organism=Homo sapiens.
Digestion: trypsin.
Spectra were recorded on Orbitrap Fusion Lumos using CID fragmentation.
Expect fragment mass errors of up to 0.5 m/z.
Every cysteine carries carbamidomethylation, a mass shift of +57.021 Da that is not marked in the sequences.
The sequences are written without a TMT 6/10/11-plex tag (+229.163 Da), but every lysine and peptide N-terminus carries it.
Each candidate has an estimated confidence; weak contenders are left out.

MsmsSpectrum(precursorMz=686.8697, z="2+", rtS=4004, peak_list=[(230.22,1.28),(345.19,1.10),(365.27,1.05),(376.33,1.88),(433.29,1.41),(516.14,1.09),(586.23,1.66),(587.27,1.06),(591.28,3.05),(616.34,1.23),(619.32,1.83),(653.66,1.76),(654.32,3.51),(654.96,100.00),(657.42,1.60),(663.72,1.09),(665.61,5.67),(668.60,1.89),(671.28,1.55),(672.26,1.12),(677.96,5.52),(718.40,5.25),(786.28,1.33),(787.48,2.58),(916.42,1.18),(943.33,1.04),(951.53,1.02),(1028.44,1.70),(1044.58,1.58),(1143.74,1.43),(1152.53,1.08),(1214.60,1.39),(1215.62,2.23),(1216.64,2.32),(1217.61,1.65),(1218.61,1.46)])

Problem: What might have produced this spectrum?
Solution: YM[Oxidation]DVWGK
Match probability: 85%
Lower-ranked matches: n/a

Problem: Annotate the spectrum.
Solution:
433.29: y2
619.32: y3
718.40: y4
677.96: precursor-H2O²⁺

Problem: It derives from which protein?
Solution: Immunoglobulin mu heavy chain (P0DOX6), residues 112 to 118.

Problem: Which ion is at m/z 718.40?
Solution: At m/z 718.40: y4, corresponding to the last 4 residues (VWGK), charge 1+.

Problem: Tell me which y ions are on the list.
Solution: y2, y3 and y4.

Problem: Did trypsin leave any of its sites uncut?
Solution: Zero.